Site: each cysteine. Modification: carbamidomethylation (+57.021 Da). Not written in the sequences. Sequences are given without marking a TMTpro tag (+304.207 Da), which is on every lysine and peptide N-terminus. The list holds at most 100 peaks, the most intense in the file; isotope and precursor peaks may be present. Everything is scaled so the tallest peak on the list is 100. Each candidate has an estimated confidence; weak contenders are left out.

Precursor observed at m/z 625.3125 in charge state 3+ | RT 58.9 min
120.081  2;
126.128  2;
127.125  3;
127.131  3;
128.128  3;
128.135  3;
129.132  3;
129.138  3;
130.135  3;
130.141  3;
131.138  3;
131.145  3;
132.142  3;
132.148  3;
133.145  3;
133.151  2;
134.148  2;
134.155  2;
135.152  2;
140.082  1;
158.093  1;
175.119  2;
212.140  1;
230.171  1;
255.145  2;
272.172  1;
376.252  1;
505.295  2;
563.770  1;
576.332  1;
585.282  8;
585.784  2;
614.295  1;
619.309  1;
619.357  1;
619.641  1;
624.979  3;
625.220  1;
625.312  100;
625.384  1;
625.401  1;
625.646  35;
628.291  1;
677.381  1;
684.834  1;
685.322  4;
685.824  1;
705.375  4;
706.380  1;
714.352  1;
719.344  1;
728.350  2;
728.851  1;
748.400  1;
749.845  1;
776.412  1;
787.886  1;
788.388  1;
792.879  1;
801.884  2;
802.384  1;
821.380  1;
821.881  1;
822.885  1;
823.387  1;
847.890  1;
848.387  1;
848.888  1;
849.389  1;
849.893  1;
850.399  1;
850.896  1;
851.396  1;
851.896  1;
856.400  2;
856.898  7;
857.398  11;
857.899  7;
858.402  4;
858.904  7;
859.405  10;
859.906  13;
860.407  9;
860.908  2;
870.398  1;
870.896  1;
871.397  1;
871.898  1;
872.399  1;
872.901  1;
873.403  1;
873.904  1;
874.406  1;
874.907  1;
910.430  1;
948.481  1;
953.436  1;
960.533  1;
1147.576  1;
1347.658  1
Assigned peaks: -
Likeliest peptide: no reliable match
Precursor neutral mass: 1872.916 Da

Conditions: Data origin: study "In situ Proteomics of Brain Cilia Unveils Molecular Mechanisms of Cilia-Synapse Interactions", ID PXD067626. The sample analysed here came from Mus musculus. Recorded for this sample: extract: streptavidin-enriched biotinylated proteins; fraction: fraction 2. The peptides result from digestion with trypsin. The peptide ions were fragmented by HCD.